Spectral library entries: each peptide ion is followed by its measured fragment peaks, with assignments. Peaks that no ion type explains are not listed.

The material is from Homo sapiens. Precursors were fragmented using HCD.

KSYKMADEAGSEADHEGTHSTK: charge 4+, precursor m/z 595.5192
{187.072, 83} "internal-AD"
{217.083, 88} "internal-SE"
{245.077, 105} "internal-DE"
{248.161, 145} "y2"
{316.115, 70} "internal-ADE"
{335.193, 208} "y3"
{379.199, 98} "b3"
{404.191, 97} "b7-NH3(2+)"
{412.703, 140} "b7(2+)"
{448.716, 311} "y8(2+)"
{472.253, 107} "y4"
{477.225, 85} "b8(2+)"
{510.242, 129} "internal-SYKM"
{512.742, 97} "b9(2+)"
{541.749, 162} "y10(2+)"
{591.017, 170} "precursor-H2O(4+)"
{591.264, 574} "precursor-NH3(4+)"
{591.513, 516} "precursor-NH3(4+) isotope"
{597.259, 71} "y11-H2O(2+)"
{606.270, 89} "y11(2+)"
{630.322, 264} "y6"
{649.785, 231} "y12(2+)"
{667.630, 130} "y19(3+)"
{669.290, 229} "y13-H2O(2+)"
{678.296, 999} "y13(2+)"
{704.810, 139} "y14-H2O(2+)"
{709.371, 75} "b6"
{713.814, 624} "y14(2+)"
{721.977, 115} "y20(3+)"
{742.325, 146} "b14(2+)"
{744.988, 126} "b21(3+)"
{750.992, 299} "y21(3+)"
{759.364, 237} "y7"
{769.330, 232} "y15-H2O(2+)"
{778.331, 219} "y15(2+)"
{826.842, 80} "y16-H2O(2+)"
{835.849, 236} "y16(2+)"
{862.369, 78} "y17-H2O(2+)"
{871.367, 290} "y17(2+)"
{896.422, 180} "y8"
{936.887, 300} "y18(2+)"
{953.437, 101} "b8"
{1011.444, 118} "y9"
{1082.488, 97} "y10"
Posterior probability: 99%

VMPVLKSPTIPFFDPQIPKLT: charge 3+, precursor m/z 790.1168
{169.134, 159} "internal-PV-CO"
{197.129, 205} "internal-PV"
{203.121, 582} "a2"
{217.134, 279} "internal-PF-CO"
{226.120, 254} "internal-PQ"
{226.155, 488} "internal-PK"
{231.116, 183} "b2"
{242.187, 99} "internal-LK"
{245.129, 263} "internal-PF"
{310.213, 144} "internal-PVL"
{339.203, 155} "internal-PQI"
{339.239, 214} "internal-IPK"
{341.146, 51} "internal-DPQ"
{361.245, 70} "y3"
{392.197, 62} "internal-PFF"
{398.751, 203} "y7(2+)"
{438.309, 140} "internal-PVLK"
{454.229, 55} "internal-DPQI"
{458.298, 999} "y4"
{467.295, 73} "internal-QIPK"
{507.225, 501} "internal-PFFD"
{525.341, 136} "internal-PVLKS"
{540.321, 66} "b5"
{571.383, 108} "y5"
{622.394, 74} "internal-PVLKSP"
{651.859, 285} "y11(2+)"
{677.432, 129} "internal-PQIPKL"
{732.335, 159} "internal-PFFDPQ"
{755.449, 104} "b7"
{796.493, 812} "y7"
{911.522, 168} "y8"
{935.539, 65} "b9-H2O"
{953.551, 118} "b9"
{1048.625, 69} "b10-H2O"
{1058.589, 202} "y9"
{1066.636, 222} "b10"
{1069.620, 114} "y19(2+)"
{1205.658, 129} "y10"
{1302.712, 490} "y11"
{1613.899, 102} "y14"
{1700.939, 71} "y15"
Posterior probability: 99%

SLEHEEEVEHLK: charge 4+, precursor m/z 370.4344
{102.056, 79} "imm(E)"
{110.072, 105} "imm(H)"
{129.103, 78} "y1-H2O"
{130.087, 54} "y1-NH3"
{147.113, 93} "y1"
{173.129, 999} "a2"
{199.133, 22} "y3(2+)"
{201.124, 128} "b2"
{223.156, 15} "internal-HL-CO"
{249.099, 111} "internal-EH-H2O"
{251.151, 47} "internal-HL"
{254.649, 17} "y4-H2O(2+)"
{260.197, 50} "y2"
{267.110, 92} "internal-EH"
{313.186, 19} "y5(2+)"
{362.184, 16} "internal-LEH-H2O"
{366.179, 15} "precursor-NH3(4+)"
{368.704, 21} "y6-H2O(2+)"
{378.142, 32} "internal-EHE-H2O"
{380.193, 35} "internal-LEH"
{383.857, 20} "y9(3+)"
{396.152, 21} "internal-EHE"
{397.258, 46} "y3"
{433.227, 14} "y7-H2O(2+)"
{464.568, 19} "y11(3+)"
{497.746, 25} "y8-H2O(2+)"
{508.289, 37} "y4-H2O"
{525.196, 29} "internal-EHEE"
{526.299, 67} "y4"
{575.283, 31} "y9(2+)"
{625.369, 27} "y5"
{630.800, 14} "y10-H2O(2+)"
Posterior probability: 99%

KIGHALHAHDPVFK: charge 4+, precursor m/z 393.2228
{110.072, 782} "imm(H)"
{120.082, 500} "imm(F)"
{129.103, 729} "y1-H2O"
{130.087, 313} "y1-NH3"
{147.114, 311} "y1"
{167.094, 113} "internal-GH-CO"
{181.110, 149} "internal-HA-CO"
{195.089, 198} "internal-GH"
{197.130, 345} "y3(2+)"
{209.105, 298} "internal-HA"
{210.126, 99} "b4-NH3(2+)"
{245.657, 180} "y4(2+)"
{251.152, 94} "internal-LH"
{253.095, 291} "internal-HD"
{266.126, 124} "internal-GHA"
{276.172, 220} "y2-H2O"
{294.183, 883} "y2"
{308.175, 123} "internal-IGH"
{312.157, 69} "internal-DPV"
{322.190, 163} "internal-HAL"
{324.132, 158} "internal-AHD"
{344.200, 152} "internal-PVF"
{370.716, 131} "b7-NH3(2+)"
{379.210, 105} "internal-IGHA"
{419.242, 161} "b4-NH3"
{436.270, 118} "b4"
{461.193, 226} "internal-HAHD"
{490.306, 999} "y4"
{540.791, 125} "b10(2+)"
{603.365, 109} "b6-NH3"
{605.332, 96} "y5"
{742.392, 84} "y6"
{811.462, 88} "b8-NH3"
{813.433, 78} "y7"
Posterior probability: 99%